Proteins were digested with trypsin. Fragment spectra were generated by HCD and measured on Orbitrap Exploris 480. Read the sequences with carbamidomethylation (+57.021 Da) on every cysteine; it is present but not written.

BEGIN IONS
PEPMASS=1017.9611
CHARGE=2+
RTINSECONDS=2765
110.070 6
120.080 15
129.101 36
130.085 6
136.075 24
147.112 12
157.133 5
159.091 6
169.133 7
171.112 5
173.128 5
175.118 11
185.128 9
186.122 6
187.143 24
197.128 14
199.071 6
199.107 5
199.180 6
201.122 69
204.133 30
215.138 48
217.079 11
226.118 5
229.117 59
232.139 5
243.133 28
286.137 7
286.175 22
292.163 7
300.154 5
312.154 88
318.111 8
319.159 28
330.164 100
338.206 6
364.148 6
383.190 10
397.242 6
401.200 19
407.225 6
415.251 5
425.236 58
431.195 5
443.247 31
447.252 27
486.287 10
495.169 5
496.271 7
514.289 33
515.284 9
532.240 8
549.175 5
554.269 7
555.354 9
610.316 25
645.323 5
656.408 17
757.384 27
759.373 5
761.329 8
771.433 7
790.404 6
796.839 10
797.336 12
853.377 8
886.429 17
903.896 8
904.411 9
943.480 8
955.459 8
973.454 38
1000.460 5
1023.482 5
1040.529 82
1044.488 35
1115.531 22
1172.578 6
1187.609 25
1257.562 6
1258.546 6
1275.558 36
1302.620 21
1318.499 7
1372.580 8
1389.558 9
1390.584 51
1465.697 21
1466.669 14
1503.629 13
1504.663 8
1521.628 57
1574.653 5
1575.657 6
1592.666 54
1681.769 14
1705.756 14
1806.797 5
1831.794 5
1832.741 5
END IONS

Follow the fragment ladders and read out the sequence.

The 2+ precursor ion, m/z 1017.9611, has neutral mass 2033.908 Da.

y ladder as read from the C-terminus, with water plus a proton (19.018) as the base:
y1 147.112: +128.094 = K
y2 204.133: +57.021 = G
y3 319.159: +115.026 = D
y4 447.252: +128.093 = K
y5 610.316: +163.064 = Y
y6 757.384: +147.068 = F
y7 886.429: +129.045 = E
y8 973.454: +87.025 = S
y9 1044.488: +71.034 = A
y10 1115.531: +71.043 = A
y11 1275.558: +160.027 = C(+57.02)
y12 1390.584: +115.026 = D
y13 1521.628: +131.044 = M
y14 1592.666: +71.038 = A
y15 1705.756: +113.090 = L/I
y16 1806.797: +101.041 = T
End of the y ladder to MH+: 228.12 = tentatively D + L/I, or E + V, order unknown

The b-ion series, read from the N-terminus, with a start of 1.007 (one proton):
b2 229.117: +228.110 = tentatively D + L/I, or E + V, or M + P, order unknown
b3 330.164: +101.047 = T
b4 443.247: +113.083 = L/I
b5 514.289: +71.042 = A
b6 645.323: +131.034 = M
b? 1831.794: +1186.471 = a stretch of undetermined residues
Beyond the last b ion, up to the whole peptide (MH+, less water): 185.11 = tentatively G + K, order unknown

Combined: <gap 228.110>TLAMDCAASEFYKDGK. These steps give only the mass of each gap. I and L are not distinguished.

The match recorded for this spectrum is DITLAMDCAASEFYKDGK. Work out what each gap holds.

DI accounts for the 228.110 gap (calc. 228.111).
Peptide mass: 2033.907 Da (calculated).

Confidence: firm
Peak annotations: 120.08 = immonium F, 129.10 = y1-H2O, 130.09 = y1-NH3, 136.08 = immonium Y, 147.11 = y1, 157.13 = int LA-CO, 185.13 = int LA, 186.12 = y2-H2O, 187.14 = int IT-CO, 197.13 = int IT-H2O, 199.07 = int SE-H2O, 201.12 = a2, 204.13 = y2, 215.14 = int IT, 217.08 = int SE, 229.12 = b2, 286.18 = int TLA, 292.16 = int YK, 312.15 = b3-H2O, 318.11 = int AMD, 319.16 = y3, 330.16 = b3, 364.15 = int SEF, 415.25 = a4, 425.24 = b4-H2O, 431.20 = int LAMD, 443.25 = b4, 447.25 = y4, 486.29 = a5, 496.27 = b5-H2O, 514.29 = b5, 610.32 = y5, 645.32 = b6, 757.38 = y6, 796.84 = y14++, 797.34 = y14++ isotope, 853.38 = y15++, 886.43 = y7, 903.90 = y16++, 973.45 = y8, 1044.49 = y9, 1115.53 = y10, 1257.56 = y11-H2O, 1258.55 = y11-NH3, 1275.56 = y11, 1372.58 = y12-H2O, 1390.58 = y12, 1503.63 = y13-H2O, 1521.63 = y13, 1574.65 = y14-H2O, 1575.66 = y14-H2O isotope, 1592.67 = y14, 1705.76 = y15, 1806.80 = y16, 1831.79 = b16